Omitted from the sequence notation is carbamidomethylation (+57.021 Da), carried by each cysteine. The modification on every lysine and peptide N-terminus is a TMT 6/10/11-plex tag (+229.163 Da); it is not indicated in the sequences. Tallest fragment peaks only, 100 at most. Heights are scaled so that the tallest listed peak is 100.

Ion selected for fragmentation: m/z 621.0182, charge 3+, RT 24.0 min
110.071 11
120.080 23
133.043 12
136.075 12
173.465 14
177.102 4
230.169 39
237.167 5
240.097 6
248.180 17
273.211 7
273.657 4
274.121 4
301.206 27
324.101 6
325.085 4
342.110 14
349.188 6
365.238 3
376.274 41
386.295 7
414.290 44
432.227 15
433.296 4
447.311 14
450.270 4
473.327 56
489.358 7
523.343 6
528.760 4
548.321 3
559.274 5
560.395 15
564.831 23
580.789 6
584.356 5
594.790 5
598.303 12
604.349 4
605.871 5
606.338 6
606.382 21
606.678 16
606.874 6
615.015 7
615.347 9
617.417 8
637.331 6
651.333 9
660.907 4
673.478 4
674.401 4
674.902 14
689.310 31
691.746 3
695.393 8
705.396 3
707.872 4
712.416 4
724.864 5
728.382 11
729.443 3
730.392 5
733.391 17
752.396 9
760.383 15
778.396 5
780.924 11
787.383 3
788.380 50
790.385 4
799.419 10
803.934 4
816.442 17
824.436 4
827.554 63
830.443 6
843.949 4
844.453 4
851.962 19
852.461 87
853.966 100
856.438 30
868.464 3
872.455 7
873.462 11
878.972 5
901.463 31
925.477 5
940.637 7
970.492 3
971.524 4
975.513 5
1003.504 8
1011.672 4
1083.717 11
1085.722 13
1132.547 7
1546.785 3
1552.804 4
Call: unidentified

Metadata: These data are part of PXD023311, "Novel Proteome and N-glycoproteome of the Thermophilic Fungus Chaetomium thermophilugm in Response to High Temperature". Taxon: Thermochaetoides thermophila. Experimental condition: strain: CGMCC 3.17990; material: mycelium; medium: CCM medium; time: 3 days growth; temperature: 30, 50 and 55 °C mixed in one TMT set; fraction: 10. Proteolysis was carried out with trypsin. The peptide ions were fragmented by HCD; the mass spectrometer was Q Exactive Plus.